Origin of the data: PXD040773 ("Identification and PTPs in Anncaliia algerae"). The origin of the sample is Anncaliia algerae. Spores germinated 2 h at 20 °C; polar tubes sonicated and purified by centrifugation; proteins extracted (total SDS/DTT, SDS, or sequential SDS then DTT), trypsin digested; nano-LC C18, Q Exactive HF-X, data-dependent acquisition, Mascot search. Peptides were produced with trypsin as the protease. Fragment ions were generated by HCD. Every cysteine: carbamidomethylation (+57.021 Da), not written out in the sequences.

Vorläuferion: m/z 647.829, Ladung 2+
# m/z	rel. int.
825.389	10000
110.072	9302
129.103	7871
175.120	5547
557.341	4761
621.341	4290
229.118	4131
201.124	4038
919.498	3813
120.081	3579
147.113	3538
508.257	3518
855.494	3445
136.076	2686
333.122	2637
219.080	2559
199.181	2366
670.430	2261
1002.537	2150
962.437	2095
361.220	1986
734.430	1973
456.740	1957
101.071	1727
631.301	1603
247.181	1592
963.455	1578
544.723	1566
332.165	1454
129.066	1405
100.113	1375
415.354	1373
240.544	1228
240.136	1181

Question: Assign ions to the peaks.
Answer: y1 +R at 175.120; y3 +SV at 361.220; y4 +M[Oxidation] at 508.257; y5 +I at 621.341; y6 +I at 734.430; y8 +GQ at 919.498; b2 +VE at 229.118; y5-CH4SO at 557.341; y6-CH4SO at 670.430; y9-CH4SO at 1002.537; a2 at 201.124; internal M[Oxidation]GQ at 333.122; imm. Q at 101.071

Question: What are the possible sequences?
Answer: VEM[Oxidation]GQIIM[Oxidation]SVR
Probability correct: 99%